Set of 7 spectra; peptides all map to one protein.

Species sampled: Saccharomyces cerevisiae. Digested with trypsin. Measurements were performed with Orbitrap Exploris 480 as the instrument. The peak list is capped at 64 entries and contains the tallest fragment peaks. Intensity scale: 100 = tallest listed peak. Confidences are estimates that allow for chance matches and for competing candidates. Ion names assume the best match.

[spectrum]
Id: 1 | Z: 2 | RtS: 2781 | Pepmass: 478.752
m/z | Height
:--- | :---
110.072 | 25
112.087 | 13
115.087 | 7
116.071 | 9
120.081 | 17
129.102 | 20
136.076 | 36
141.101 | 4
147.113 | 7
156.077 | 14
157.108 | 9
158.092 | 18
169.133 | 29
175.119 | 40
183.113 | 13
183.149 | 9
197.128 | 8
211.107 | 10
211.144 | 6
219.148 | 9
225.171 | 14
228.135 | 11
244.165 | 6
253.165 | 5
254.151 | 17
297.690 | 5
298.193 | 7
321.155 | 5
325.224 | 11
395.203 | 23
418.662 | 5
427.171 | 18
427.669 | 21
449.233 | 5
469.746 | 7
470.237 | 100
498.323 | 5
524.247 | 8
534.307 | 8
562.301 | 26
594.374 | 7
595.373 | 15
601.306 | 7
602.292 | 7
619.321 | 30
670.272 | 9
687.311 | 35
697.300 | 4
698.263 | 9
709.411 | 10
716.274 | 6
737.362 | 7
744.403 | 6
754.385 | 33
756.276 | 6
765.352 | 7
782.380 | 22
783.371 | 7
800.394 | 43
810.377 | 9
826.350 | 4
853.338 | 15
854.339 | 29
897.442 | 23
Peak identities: 175.12 = y1 +R, 395.20 = y3 +GY, 524.25 = y4 +E, 687.31 = y5 +Y, 800.39 = y6 +L, 562.30 = b4, 619.32 = b5 +G, 782.38 = b6 +Y, 157.11 = y1-H2O, 158.09 = y1-NH3, 321.16 = y2-NH3, 783.37 = y6-NH3, 253.17 = b2-NH3, 601.31 = b5-H2O, 602.29 = b5-NH3, 765.35 = b6-NH3, 534.31 = a4, 754.39 = a6, 469.75 = prec-H2O²⁺, 470.24 = prec-NH3²⁺, 112.09 = imm. R-NH3, 136.08 = imm. Y
Possible identities:
1. RLYEGYR | confident, 99%

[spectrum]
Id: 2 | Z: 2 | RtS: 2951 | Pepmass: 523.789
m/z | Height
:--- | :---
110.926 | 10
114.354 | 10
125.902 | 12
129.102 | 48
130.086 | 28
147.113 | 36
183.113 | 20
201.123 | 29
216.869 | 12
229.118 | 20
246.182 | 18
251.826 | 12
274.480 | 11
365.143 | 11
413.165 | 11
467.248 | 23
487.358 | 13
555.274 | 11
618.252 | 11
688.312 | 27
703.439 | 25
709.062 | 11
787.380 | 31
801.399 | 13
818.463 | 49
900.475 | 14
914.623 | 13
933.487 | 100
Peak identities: 147.11 = y1 +K, 246.18 = y2 +V, 487.36 = y4 +KL, 703.44 = y6 +TD, 818.46 = y7 +D, 933.49 = y8 +D, 467.25 = y8²⁺, 229.12 = b2 +LD, 688.31 = b6, 801.40 = b7 +L, 900.48 = b8 +V, 129.10 = y1-H2O, 130.09 = y1-NH3, 201.12 = a2
Possible identities:
1. LDDTDKLVK | confident, 99%

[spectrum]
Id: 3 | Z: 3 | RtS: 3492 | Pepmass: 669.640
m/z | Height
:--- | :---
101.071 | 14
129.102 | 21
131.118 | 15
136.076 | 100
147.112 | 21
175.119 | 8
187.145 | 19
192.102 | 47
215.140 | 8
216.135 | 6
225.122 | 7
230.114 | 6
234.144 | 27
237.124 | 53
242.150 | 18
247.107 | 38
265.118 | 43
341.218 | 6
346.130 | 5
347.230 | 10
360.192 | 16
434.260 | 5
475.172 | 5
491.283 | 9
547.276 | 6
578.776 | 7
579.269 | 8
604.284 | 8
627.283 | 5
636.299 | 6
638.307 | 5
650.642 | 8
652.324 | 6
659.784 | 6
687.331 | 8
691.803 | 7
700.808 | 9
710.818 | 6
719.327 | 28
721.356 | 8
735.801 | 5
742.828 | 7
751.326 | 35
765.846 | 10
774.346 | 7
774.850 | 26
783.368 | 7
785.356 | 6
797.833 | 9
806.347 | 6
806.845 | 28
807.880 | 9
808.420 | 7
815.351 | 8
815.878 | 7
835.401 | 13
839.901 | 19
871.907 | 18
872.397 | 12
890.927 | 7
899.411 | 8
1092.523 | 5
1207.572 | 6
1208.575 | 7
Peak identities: 147.11 = y1 +K, 234.14 = y2 +S, 347.23 = y3 +L, 434.26 = y4 +S, 491.28 = y5 +G, 638.31 = y6 +M(+15.99), 785.36 = y7 +M(+15.99), 899.41 = y8 +N, 578.78 = y10²⁺ +EK, 700.81 = y12²⁺ +ED, 751.33 = y13²⁺ +T, 815.35 = y14²⁺ +Q, 871.91 = y15²⁺ +L, 265.12 = b2 +YT, 129.10 = y1-H2O, 216.14 = y2-H2O, 721.36 = y7-CH4SO, 835.40 = y8-CH4SO, 627.28 = y11-H2O²⁺, 691.80 = y12-H2O²⁺, 742.83 = y13-NH3²⁺, 806.35 = y14-H2O²⁺, 806.85 = y14-NH3²⁺, 839.90 = y15-CH4SO²⁺, 247.11 = b2-H2O, 360.19 = b3-H2O, 719.33 = b6-NH3, 237.12 = a2, 187.15 = internal TL-CO, 215.14 = internal TL, 230.11 = internal QT, 242.15 = internal LQ, 101.07 = imm. Q, 136.08 = imm. Y
Possible identities:
1. YTLQTEDEKNM(+15.99)M(+15.99)GSLSK | confident, 99%

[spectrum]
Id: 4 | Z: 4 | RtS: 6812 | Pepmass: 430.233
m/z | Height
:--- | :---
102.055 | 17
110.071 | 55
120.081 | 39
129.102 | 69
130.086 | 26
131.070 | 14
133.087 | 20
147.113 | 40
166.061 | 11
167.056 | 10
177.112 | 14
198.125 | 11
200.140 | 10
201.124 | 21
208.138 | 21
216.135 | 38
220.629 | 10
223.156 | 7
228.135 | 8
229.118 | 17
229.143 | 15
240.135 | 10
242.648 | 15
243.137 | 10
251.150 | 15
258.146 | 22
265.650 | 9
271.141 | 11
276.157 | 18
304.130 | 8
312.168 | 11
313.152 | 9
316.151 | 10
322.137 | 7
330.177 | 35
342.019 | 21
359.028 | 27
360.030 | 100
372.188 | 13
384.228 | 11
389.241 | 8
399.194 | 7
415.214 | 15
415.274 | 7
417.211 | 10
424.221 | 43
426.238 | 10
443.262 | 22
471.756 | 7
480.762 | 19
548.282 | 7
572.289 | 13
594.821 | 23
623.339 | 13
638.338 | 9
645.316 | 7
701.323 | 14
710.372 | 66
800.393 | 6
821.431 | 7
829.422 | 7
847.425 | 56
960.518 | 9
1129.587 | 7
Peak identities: 147.11 = y1 +K, 276.16 = y2 +E, 389.24 = y3 +L, 623.34 = y5 +SF, 312.17 = y5²⁺, 710.37 = y6 +S, 847.43 = y7 +H, 424.22 = y7²⁺, 960.52 = y8 +I, 480.76 = y8²⁺, 594.82 = y10²⁺ +DL, 638.34 = y11²⁺ +S, 216.14 = b2 +SK, 330.18 = b3 +N, 443.26 = b4 +L, 265.65 = b5²⁺ +S, 645.32 = b6 +D, 129.10 = y1-H2O, 130.09 = y1-NH3, 258.15 = y2-H2O, 829.42 = y7-H2O, 415.21 = y7-H2O²⁺, 471.76 = y8-H2O²⁺, 198.13 = b2-H2O, 313.15 = b3-NH3, 426.24 = b4-NH3, 200.14 = internal NL-CO, 201.12 = internal LS, 223.16 = internal IH-CO, 228.14 = internal NL, 229.12 = internal DL, 243.14 = internal LE, 251.15 = internal IH, 316.15 = internal LSD, 102.06 = imm. E, 110.07 = imm. H, 120.08 = imm. F
Possible identities:
1. SKNLSDLIHSSFLEK | confident, 99%

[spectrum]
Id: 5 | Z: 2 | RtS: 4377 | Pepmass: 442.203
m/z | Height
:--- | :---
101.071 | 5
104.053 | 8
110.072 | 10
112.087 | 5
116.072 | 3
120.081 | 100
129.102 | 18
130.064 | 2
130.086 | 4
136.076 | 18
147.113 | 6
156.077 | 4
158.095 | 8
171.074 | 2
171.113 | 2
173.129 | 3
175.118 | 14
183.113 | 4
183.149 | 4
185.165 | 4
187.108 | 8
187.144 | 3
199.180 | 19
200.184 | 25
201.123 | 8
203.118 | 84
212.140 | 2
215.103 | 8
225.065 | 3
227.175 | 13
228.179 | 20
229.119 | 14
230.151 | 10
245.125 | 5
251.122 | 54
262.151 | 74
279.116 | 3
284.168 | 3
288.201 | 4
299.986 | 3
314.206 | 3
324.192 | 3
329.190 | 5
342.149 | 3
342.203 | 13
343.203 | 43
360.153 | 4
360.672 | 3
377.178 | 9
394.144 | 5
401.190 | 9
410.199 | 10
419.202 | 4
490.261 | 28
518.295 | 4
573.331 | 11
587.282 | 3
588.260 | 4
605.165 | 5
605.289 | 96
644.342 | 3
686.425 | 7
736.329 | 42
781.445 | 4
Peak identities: 175.12 = y1 +R, 262.15 = y2 +S, 377.18 = y3 +D, 490.26 = y4 +I, 605.29 = y5 +D, 736.33 = y6 +M, 279.12 = b2 +FM, 394.14 = b3 +D, 158.10 = y1-NH3, 245.13 = y2-NH3, 360.15 = y3-NH3, 587.28 = y5-H2O, 588.26 = y5-NH3, 251.12 = a2, 201.12 = internal DI-CO, 229.12 = internal DI, 104.05 = imm. M, 112.09 = imm. R-NH3, 120.08 = imm. F
Possible identities:
1. FMDIDSR | confident, 99%

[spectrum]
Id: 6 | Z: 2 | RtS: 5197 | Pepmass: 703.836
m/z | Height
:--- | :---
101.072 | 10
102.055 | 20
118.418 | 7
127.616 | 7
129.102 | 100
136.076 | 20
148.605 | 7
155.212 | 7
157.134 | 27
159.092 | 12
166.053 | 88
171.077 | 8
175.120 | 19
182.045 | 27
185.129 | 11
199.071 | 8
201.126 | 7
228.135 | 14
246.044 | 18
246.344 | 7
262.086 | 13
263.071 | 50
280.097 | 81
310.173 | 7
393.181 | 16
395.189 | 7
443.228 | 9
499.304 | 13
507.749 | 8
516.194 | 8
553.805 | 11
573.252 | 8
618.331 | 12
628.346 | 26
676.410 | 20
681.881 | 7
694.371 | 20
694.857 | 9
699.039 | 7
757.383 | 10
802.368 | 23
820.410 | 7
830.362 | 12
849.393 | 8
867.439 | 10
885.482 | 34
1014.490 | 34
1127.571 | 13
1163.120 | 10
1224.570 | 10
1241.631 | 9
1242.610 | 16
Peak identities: 166.05 = y1 +M(+15.99), 280.10 = y2 +N, 393.18 = y3 +L, 185.13 = b2 +AL, 499.30 = b4 +KW, 628.35 = b5 +E, 757.38 = b6 +E, 443.23 = b7²⁺ +Q, 1014.49 = b8 +E, 507.75 = b8²⁺, 1127.57 = b9 +L, 262.09 = y2-H2O, 263.07 = y2-NH3, 867.44 = b7-H2O, 157.13 = a2, 228.14 = internal LN, 516.19 = internal EEQE, 101.07 = imm. Q, 102.06 = imm. E, 159.09 = imm. W
Possible identities:
1. ALKWEEQELNM(+15.99) | confident, 99%

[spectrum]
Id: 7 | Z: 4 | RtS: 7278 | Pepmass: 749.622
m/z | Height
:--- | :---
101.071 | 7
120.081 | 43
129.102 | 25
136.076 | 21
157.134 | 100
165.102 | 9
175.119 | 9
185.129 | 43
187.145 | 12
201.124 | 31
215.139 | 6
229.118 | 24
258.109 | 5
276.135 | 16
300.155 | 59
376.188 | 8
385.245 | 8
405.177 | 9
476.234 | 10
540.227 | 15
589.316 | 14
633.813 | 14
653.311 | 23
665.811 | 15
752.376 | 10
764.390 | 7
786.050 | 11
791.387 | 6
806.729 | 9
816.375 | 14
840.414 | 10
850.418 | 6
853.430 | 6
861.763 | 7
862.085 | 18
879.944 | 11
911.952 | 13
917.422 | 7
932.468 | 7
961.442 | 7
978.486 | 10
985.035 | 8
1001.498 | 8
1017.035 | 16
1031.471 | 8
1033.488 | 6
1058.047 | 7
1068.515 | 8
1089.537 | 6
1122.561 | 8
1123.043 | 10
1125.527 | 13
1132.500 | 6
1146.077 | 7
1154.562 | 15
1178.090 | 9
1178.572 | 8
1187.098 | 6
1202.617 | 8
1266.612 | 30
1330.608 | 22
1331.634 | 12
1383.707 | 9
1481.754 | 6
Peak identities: 175.12 = y1 +R, 540.23 = y4 +M(+15.99)M(+15.99)A, 653.31 = y5 +I, 816.38 = y6 +Y, 917.42 = y7 +T, 1031.47 = y8 +N, 1330.61 = y11 +PTT, 665.81 = y11²⁺, 911.95 = y15²⁺, 1033.49 = y17²⁺ +QD, 1154.56 = y19²⁺ +EI, 185.13 = b2 +AL, 300.16 = b3 +D, 589.32 = y5-CH4SO, 752.38 = y6-CH4SO, 853.43 = y7-CH4SO, 1068.52 = y9-CH4SO, 1266.61 = y11-CH4SO, 633.81 = y11-CH4SO²⁺, 1001.50 = y17-CH4SO²⁺, 1122.56 = y19-CH4SO²⁺, 157.13 = a2, 201.12 = internal LD-CO, 229.12 = internal LD, 258.11 = internal QE, 276.14 = internal FQ, 376.19 = internal DLF, 405.18 = internal FQE, 101.07 = imm. Q, 120.08 = imm. F, 136.08 = imm. Y
Possible identities:
1. ALDLFQEIQDHNIKPTTNTYIM(+15.99)M(+15.99)AR | confident, 99%

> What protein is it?
Mitochondrial 15S rRNA processing factor CCM1 (CCM1, P48237).

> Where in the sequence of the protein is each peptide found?
YTLQTEDEKNMMGSLSK (34-50), SKNLSDLIHSSFLEK (117-131), FMDIDSR (176-182), ALDLFQEIQDHNIKPTTNTYIMMAR (376-400), LDDTDKLVK (543-551), RLYEGYR (682-688), ALKWEEQELNM (854-864).

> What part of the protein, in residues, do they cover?
11%, that is 91 of 864 residues.